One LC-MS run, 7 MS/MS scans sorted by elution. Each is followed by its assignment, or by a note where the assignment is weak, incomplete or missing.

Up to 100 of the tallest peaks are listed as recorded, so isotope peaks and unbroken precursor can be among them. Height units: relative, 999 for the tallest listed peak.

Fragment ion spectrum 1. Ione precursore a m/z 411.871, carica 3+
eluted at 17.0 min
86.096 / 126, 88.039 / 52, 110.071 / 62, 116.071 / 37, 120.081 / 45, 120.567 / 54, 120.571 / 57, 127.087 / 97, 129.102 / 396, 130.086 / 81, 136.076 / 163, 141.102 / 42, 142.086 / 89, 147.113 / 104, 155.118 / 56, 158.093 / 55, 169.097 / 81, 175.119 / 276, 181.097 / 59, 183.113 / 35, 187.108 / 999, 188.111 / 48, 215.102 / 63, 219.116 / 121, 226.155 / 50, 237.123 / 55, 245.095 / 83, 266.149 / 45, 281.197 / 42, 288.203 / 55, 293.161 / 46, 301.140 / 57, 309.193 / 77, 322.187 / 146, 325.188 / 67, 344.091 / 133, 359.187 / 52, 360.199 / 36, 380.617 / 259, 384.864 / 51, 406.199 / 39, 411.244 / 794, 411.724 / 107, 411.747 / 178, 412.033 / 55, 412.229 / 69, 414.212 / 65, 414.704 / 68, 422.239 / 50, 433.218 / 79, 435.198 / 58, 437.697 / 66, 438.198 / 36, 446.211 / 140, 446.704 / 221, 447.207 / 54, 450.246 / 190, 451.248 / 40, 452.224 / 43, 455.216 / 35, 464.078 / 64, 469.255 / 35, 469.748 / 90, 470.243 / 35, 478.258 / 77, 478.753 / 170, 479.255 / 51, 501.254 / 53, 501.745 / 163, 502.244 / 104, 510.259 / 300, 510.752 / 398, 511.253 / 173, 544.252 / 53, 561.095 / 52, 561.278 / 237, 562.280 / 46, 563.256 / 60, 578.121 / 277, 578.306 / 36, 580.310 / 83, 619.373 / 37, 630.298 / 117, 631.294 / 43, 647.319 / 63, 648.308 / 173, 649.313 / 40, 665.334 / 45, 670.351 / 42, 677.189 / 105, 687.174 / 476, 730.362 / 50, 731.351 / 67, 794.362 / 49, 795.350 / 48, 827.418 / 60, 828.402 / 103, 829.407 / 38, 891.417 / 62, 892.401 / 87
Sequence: no confident match

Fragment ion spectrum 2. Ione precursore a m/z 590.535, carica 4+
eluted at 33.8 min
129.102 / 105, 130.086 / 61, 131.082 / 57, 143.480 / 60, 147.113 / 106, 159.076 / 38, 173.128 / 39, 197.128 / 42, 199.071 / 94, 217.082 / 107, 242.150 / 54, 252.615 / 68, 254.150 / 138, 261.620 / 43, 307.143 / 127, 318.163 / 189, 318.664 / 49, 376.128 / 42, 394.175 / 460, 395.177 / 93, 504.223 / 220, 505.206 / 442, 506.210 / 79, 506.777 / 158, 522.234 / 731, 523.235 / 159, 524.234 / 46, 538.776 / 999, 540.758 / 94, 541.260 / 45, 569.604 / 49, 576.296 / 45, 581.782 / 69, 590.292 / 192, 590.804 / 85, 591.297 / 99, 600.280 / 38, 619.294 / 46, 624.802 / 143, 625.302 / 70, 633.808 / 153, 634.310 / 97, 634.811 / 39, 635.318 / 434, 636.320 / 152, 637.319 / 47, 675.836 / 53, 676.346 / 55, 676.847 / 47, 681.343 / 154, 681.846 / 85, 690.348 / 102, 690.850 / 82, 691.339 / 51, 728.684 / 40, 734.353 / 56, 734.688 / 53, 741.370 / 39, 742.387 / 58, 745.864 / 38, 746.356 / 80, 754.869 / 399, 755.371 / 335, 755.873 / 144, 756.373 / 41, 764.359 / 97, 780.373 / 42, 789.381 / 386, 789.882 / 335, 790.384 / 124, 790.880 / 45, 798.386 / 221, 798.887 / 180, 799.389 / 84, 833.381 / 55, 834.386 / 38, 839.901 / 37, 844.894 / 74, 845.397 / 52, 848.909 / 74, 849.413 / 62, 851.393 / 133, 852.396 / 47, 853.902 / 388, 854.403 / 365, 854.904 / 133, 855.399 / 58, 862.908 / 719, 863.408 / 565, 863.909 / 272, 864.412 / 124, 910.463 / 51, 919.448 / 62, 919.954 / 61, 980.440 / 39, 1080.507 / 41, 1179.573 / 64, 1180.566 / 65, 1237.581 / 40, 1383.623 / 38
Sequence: GTIAND(+57.02)KGEHVSIESEIQSC(+57.02)K
P(correct): 0.40
Competing matches: GTIANDK(+57.02)GEHVSIESEIQSC(+57.02)K, probability 0.20; GTIANDKGE(+57.02)HVSIESEIQSC(+57.02)K, probability 0.10; anything else, probability 0.30
Same sequence; the site is what is uncertain.
Ions assigned (top candidate):
  147.113 y1 +K
  307.143 y2 +C(+57.02)
  394.175 y3 +S
  522.234 y4 +Q
  261.620 y4²⁺
  635.318 y5 +I
  318.163 y5²⁺
  764.359 y6 +E
  851.393 y7 +S
  980.440 y8 +E
  734.353 y19³⁺
  159.076 b2 +GT
  1080.507 b10
  540.758 b10²⁺
  1179.573 b11 +V
  633.808 b12²⁺ +S
  690.348 b13²⁺ +I
  754.869 b14²⁺ +E
  798.386 b15²⁺ +S
  862.908 b16²⁺ +E
  919.448 b17²⁺ +I
  129.102 y1-H2O
  130.086 y1-NH3
  504.223 y4-H2O
  505.206 y4-NH3
  252.615 y4-H2O²⁺
  746.356 y6-H2O
  833.381 y7-H2O
  254.150 b3-H2O
  581.782 b11-NH3²⁺
  624.802 b12-H2O²⁺
  681.343 b13-H2O²⁺
  745.864 b14-H2O²⁺
  789.381 b15-H2O²⁺
  853.902 b16-H2O²⁺
  131.082 a2
  199.071 internal ES-H2O
  217.082 internal ES
  242.150 internal IQ
  376.128 internal QSC(+57.02)
  318.664 y5²⁺ M+1
  395.177 y3 M+1
  506.210 y4-NH3 M+1
  523.235 y4 M+1
  524.234 y4 M+2
  541.260 b10²⁺ M+1
  625.302 b12-H2O²⁺ M+1
  634.310 b12²⁺ M+1
  634.811 b12²⁺ M+2
  636.320 y5 M+1
  637.319 y5 M+2
  681.846 b13-H2O²⁺ M+1
  690.850 b13²⁺ M+1
  734.688 y19³⁺ M+1
  755.371 b14²⁺ M+1
  755.873 b14²⁺ M+2
  756.373 b14²⁺ M+3
  789.882 b15-H2O²⁺ M+1
  790.384 b15-H2O²⁺ M+2
  790.880 b15-H2O²⁺ M+3
  798.887 b15²⁺ M+1
  799.389 b15²⁺ M+2
  834.386 y7-H2O M+1
  852.396 y7 M+1
  854.403 b16-H2O²⁺ M+1
  854.904 b16-H2O²⁺ M+2
  855.399 b16-H2O²⁺ M+3
  863.408 b16²⁺ M+1
  863.909 b16²⁺ M+2
  864.412 b16²⁺ M+3
  919.954 b17²⁺ M+1

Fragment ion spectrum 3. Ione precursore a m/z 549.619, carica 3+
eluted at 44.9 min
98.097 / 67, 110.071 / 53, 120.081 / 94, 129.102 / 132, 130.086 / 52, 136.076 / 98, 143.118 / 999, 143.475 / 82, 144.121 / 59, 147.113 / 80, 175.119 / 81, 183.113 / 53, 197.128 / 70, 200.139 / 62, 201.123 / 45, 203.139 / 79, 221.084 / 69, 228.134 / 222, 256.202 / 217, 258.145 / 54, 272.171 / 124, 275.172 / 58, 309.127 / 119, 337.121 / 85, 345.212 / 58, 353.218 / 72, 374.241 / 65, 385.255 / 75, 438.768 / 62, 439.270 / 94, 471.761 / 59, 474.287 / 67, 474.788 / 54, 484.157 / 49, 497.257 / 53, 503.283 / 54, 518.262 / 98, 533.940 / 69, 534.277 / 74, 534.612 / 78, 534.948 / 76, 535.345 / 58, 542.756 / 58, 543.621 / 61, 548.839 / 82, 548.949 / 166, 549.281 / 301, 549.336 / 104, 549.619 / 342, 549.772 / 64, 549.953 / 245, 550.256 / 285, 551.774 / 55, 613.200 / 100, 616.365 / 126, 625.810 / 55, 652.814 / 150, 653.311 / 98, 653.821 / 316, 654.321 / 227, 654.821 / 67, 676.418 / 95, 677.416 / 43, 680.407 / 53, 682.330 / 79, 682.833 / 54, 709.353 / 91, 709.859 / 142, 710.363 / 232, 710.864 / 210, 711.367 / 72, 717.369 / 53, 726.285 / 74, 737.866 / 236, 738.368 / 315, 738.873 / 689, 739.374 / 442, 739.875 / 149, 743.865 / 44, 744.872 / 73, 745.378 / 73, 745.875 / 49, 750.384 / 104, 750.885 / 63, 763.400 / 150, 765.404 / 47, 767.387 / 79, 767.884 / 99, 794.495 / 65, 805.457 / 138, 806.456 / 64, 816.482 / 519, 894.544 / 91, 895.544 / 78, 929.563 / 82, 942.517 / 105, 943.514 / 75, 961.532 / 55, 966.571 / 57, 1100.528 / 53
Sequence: (+57.02)-IGIGFC(+57.02)HEYKLPR
P(correct): 0.70
Competing matches: anything else, probability 0.30
Ions assigned:
  175.119 y1 +R
  272.171 y2 +P
  385.255 y3 +L
  676.418 y5 +YK
  805.457 y6 +E
  942.517 y7 +H
  471.761 y7²⁺
  551.774 y8²⁺ +C(+57.02)
  653.821 y10²⁺ +GF
  710.363 y11²⁺ +I
  738.873 y12²⁺ +G
  228.134 b2 +(+57.02)-IG
  143.118 a1
  200.139 a2
  543.621 prec-H2O³⁺
  549.619 prec³⁺
  110.071 imm(H)
  120.081 imm(F)
  136.076 imm(Y)
  144.121 a1 M+1
  549.953 prec³⁺ M+1
  654.321 y10²⁺ M+1
  654.821 y10²⁺ M+2
  677.416 y5 M+1
  710.864 y11²⁺ M+1
  711.367 y11²⁺ M+2
  739.374 y12²⁺ M+1
  739.875 y12²⁺ M+2
  806.456 y6 M+1
  943.514 y7 M+1

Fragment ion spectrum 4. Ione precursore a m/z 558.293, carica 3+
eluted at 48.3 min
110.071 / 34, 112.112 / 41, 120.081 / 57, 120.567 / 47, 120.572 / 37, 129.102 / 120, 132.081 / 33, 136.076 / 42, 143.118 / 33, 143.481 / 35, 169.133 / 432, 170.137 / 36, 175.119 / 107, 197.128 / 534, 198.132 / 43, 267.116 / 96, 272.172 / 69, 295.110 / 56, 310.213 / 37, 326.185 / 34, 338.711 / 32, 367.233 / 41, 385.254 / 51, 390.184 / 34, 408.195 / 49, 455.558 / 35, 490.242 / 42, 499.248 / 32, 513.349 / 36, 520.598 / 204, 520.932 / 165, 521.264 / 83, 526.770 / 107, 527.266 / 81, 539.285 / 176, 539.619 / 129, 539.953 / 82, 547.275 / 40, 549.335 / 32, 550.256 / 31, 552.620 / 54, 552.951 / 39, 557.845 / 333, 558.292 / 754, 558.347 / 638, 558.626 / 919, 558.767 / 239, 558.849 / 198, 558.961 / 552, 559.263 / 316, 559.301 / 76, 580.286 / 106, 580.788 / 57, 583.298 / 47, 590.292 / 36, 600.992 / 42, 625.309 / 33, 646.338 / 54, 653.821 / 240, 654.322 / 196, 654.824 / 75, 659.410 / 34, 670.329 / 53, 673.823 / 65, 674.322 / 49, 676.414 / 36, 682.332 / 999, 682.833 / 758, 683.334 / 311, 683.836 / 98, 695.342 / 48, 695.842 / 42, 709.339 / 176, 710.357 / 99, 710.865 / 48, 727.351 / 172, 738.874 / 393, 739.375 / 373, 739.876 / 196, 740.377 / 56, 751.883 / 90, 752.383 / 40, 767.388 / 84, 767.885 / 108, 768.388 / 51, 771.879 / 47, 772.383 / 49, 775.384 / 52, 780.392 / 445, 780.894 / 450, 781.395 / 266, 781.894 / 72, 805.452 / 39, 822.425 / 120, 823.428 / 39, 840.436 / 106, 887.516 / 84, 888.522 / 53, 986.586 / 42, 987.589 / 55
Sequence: VLAESSSSNPM(+57.02)KLPR
P(correct): 0.30
Competing matches: anything else, probability 0.70
Ions assigned:
  175.119 y1 +R
  272.172 y2 +P
  385.254 y3 +L
  513.349 y4 +K
  695.342 y12²⁺
  552.620 prec-NH3³⁺
  558.292 prec³⁺
  552.951 prec-NH3³⁺ M+1
  558.626 prec³⁺ M+1
  558.961 prec³⁺ M+2
  695.842 y12²⁺ M+1

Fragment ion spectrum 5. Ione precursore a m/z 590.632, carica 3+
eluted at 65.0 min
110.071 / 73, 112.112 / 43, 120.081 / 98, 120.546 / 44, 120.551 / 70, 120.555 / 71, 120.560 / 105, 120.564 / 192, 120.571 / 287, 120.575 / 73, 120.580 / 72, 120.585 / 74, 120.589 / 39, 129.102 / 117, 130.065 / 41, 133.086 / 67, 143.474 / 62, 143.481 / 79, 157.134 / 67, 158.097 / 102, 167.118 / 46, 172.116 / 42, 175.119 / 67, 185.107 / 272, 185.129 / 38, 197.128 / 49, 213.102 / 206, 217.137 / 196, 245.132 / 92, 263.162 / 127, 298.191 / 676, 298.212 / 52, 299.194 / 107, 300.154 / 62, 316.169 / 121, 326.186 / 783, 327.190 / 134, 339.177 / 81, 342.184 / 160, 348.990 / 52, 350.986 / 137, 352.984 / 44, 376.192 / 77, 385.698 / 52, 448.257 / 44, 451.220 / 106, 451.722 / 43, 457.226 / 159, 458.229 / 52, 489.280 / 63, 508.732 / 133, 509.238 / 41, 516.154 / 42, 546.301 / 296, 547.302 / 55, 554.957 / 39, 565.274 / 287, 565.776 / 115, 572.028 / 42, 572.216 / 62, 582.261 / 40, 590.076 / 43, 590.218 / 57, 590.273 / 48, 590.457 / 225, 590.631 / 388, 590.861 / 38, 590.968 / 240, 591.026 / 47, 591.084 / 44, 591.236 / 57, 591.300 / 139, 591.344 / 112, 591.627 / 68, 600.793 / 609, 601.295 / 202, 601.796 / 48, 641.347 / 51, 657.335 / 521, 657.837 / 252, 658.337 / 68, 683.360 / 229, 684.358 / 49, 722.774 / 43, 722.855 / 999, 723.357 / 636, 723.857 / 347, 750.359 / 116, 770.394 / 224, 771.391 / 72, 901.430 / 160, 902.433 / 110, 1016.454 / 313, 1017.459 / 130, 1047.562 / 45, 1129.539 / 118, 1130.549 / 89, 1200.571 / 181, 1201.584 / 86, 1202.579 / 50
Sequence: (+26.02)-LWMIALDMSHGINSR
P(correct): 0.75
Competing matches: anything else, probability 0.25
Ions assigned:
  175.119 y1 +R
  376.192 y3 +NS
  489.280 y4 +I
  546.301 y5 +G
  683.360 y6 +H
  342.184 y6²⁺
  770.394 y7 +S
  385.698 y7²⁺
  901.430 y8 +M
  451.220 y8²⁺
  1016.454 y9 +D
  508.732 y9²⁺
  1129.539 y10 +L
  565.274 y10²⁺
  1200.571 y11 +A
  600.793 y11²⁺
  657.335 y12²⁺ +I
  722.855 y13²⁺ +M
  326.186 b2 +(+26.02)-LW
  457.226 b3 +M
  641.347 b5 +IA
  112.112 a1
  298.191 a2
  590.631 prec³⁺
  157.134 internal IA-CO
  185.129 internal IA
  217.137 internal MI-CO
  245.132 internal MI
  298.212 internal IAL
  300.154 internal ALD
  316.169 internal MIA
  110.071 imm(H)
  299.194 a2 M+1
  327.190 b2 M+1
  451.722 y8²⁺ M+1
  458.229 b3 M+1
  509.238 y9²⁺ M+1
  547.302 y5 M+1
  565.776 y10²⁺ M+1
  590.968 prec³⁺ M+1
  601.295 y11²⁺ M+1
  601.796 y11²⁺ M+2
  657.837 y12²⁺ M+1
  658.337 y12²⁺ M+2
  684.358 y6 M+1
  723.357 y13²⁺ M+1
  723.857 y13²⁺ M+2
  771.391 y7 M+1
  902.433 y8 M+1
  1017.459 y9 M+1
  1130.549 y10 M+1
  1201.584 y11 M+1
  1202.579 y11 M+2

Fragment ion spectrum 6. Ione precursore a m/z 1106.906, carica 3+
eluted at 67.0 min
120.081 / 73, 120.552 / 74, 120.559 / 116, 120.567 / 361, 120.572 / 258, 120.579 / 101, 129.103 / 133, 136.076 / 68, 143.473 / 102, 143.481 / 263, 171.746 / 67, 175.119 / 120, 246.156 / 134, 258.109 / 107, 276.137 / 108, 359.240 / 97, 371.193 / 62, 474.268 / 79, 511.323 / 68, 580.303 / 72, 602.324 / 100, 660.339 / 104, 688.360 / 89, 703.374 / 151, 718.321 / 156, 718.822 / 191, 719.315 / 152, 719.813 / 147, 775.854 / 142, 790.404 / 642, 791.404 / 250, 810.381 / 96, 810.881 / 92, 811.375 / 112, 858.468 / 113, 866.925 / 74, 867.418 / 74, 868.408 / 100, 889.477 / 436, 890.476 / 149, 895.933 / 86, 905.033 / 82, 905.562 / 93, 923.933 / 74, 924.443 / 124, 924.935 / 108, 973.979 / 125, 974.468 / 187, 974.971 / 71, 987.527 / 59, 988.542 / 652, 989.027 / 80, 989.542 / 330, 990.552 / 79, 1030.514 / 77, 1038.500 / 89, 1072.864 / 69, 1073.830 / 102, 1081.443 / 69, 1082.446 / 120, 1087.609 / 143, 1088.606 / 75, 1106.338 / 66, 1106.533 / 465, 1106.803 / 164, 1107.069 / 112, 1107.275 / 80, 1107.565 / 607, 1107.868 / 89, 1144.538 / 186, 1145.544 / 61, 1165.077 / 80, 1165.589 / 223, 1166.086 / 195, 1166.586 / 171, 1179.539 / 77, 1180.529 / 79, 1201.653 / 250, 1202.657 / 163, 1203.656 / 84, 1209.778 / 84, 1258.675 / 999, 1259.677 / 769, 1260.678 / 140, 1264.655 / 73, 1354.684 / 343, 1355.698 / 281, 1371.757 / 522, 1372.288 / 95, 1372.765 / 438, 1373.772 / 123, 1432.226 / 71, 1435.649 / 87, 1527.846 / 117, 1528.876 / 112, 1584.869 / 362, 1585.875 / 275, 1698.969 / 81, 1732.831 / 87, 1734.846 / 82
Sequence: M(+15.99)KP(+15.99)GC(+57.02)EQFAVAADIALGGVLGNVVVSTQDIAR
P(correct): 0.35
Competing matches: anything else, probability 0.65
Ions assigned:
  175.119 y1 +R
  246.156 y2 +A
  359.240 y3 +I
  474.268 y4 +D
  602.324 y5 +Q
  703.374 y6 +T
  790.404 y7 +S
  889.477 y8 +V
  988.542 y9 +V
  1087.609 y10 +V
  1201.653 y11 +N
  1258.675 y12 +G
  1371.757 y13 +L
  1527.846 y15 +GV
  1584.869 y16 +G
  276.137 b2 +M(+15.99)K
  1081.443 b9
  719.315 b13²⁺
  775.854 b14²⁺ +I
  811.375 b15²⁺ +A
  974.468 b19²⁺
  258.109 internal EQ
  371.193 internal AADI
  120.081 imm(F)
  719.813 b13²⁺ M+1
  791.404 y7 M+1
  890.476 y8 M+1
  974.971 b19²⁺ M+1
  989.542 y9 M+1
  990.552 y9 M+2
  1088.606 y10 M+1
  1202.657 y11 M+1
  1203.656 y11 M+2
  1259.677 y12 M+1
  1260.678 y12 M+2
  1372.765 y13 M+1
  1373.772 y13 M+2
  1585.875 y16 M+1

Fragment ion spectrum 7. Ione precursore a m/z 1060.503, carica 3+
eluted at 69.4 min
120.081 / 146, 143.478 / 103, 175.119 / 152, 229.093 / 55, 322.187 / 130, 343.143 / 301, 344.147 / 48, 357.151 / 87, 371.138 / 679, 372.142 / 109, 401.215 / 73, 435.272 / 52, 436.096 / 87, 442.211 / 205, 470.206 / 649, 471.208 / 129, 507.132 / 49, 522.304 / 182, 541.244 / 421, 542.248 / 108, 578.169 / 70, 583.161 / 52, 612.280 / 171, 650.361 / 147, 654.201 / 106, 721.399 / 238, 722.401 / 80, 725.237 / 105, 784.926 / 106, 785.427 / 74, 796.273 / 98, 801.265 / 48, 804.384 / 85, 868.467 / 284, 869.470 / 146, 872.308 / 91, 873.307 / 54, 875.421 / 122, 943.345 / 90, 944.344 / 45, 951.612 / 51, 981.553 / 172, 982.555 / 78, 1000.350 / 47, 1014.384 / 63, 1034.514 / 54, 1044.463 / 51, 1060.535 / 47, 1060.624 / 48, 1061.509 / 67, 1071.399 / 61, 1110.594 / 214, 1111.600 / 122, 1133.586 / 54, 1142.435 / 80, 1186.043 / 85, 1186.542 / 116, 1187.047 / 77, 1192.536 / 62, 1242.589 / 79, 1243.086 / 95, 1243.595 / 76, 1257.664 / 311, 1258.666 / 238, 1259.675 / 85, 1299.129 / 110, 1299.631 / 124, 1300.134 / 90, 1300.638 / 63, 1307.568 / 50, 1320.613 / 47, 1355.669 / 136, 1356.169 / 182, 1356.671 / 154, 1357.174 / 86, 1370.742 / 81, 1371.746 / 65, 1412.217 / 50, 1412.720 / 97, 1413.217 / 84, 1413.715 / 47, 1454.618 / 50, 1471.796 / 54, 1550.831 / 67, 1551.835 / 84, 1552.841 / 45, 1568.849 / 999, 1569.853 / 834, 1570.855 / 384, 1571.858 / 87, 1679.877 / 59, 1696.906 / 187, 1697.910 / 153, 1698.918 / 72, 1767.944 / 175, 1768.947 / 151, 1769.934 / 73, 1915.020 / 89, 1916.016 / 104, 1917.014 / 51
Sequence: C(+57.02)N(-17.03)LVAAC(+57.02)C(+57.02)DFAFAQPTLFELFAQSLFR
P(correct): 0.75
Competing matches: anything else, probability 0.25
Ions assigned:
  175.119 y1 +R
  322.187 y2 +F
  435.272 y3 +L
  522.304 y4 +S
  650.361 y5 +Q
  721.399 y6 +A
  868.467 y7 +F
  981.553 y8 +L
  1110.594 y9 +E
  1257.664 y10 +F
  1370.742 y11 +L
  1471.796 y12 +T
  1568.849 y13 +P
  784.926 y13²⁺
  1696.906 y14 +Q
  1767.944 y15 +A
  1915.020 y16 +F
  371.138 b3 +C(+57.02)N(-17.03)L
  470.206 b4 +V
  541.244 b5 +A
  612.280 b6 +A
  1550.831 y13-H2O
  1679.877 y14-NH3
  343.143 a3
  442.211 a4
  436.096 internal C(+57.02)C(+57.02)D
  507.132 internal AC(+57.02)C(+57.02)D
  583.161 internal C(+57.02)C(+57.02)DF
  120.081 imm(F)
  344.147 a3 M+1
  372.142 b3 M+1
  471.208 b4 M+1
  542.248 b5 M+1
  722.401 y6 M+1
  785.427 y13²⁺ M+1
  869.470 y7 M+1
  982.555 y8 M+1
  1111.600 y9 M+1
  1258.666 y10 M+1
  1259.675 y10 M+2
  1371.746 y11 M+1
  1551.835 y13-H2O M+1
  1552.841 y13-H2O M+2
  1569.853 y13 M+1
  1570.855 y13 M+2
  1571.858 y13 M+3
  1697.910 y14 M+1
  1698.918 y14 M+2
  1768.947 y15 M+1
  1916.016 y16 M+1
  1917.014 y16 M+2

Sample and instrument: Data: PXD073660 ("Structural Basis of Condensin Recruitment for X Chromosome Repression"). Sampled organism(s): Caenorhabditis elegans. The sample: treatment: BS3 cross-linking; dose: 0.5 mM BS3; extract: in-gel trypsin digest of cross-linked bands. The peptides come from proteins digested with trypsin. The data come from Orbitrap Ascend.